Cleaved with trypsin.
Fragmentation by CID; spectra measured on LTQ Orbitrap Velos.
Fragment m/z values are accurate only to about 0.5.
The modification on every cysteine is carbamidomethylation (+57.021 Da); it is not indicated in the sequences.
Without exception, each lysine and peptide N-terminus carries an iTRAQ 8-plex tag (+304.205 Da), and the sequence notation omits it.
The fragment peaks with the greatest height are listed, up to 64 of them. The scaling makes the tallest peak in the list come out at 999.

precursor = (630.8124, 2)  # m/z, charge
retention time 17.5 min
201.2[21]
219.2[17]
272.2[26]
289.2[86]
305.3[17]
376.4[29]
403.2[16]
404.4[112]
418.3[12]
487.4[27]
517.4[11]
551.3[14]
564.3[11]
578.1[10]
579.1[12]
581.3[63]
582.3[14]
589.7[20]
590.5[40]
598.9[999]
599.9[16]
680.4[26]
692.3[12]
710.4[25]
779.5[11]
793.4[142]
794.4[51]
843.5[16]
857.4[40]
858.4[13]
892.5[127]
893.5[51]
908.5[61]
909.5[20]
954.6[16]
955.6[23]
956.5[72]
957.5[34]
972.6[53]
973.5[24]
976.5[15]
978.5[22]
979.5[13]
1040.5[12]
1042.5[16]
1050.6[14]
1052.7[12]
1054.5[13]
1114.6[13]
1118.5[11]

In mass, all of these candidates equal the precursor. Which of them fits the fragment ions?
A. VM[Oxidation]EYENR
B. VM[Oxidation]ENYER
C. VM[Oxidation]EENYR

Answer: A

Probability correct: 0.99
Peak identities:
404.4 b1
289.2 y2
581.3 y4
972.6 b5
857.4 y6
376.4 a1
272.2 y2-NH3
680.4 b3
710.4 y5
973.5 b5 isotope
843.5 b4
582.3 y4 isotope
858.4 y6 isotope